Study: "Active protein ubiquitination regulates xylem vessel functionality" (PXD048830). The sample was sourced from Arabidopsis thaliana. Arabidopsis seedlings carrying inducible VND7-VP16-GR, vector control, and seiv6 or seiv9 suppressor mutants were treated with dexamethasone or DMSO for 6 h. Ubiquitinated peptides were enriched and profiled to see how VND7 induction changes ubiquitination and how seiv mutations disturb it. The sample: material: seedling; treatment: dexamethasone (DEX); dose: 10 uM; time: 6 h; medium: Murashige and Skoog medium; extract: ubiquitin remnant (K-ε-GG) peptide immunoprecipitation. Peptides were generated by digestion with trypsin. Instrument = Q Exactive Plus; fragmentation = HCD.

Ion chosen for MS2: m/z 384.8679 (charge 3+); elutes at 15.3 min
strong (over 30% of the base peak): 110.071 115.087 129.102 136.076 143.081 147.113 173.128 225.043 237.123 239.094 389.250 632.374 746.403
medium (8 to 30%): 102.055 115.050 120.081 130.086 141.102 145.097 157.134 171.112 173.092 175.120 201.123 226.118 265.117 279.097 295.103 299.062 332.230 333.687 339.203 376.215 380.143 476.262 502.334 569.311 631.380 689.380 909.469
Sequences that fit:
- AATYDEIK[GG]K | 99%
Molecular formula: C50H81N13O18
Calculated monoisotopic mass: 1151.5823 Da
Matched intensity: 39%
Stretches of unproven order: none
Ions assigned: 102.055 is E immonium | 115.087 is a2+ | 129.102 is y1-H2O+ | 130.086 is y1-NH3+ | 136.076 is Y immonium | 143.081 is b2+ | 147.113 is y1+ | 226.118 is b3-H2O+ | 380.143 is internal-TYD | 389.250 is y2+ | 502.334 is y3+ | 631.380 is y4+ | 746.403 is y5+ | 909.469 is y6+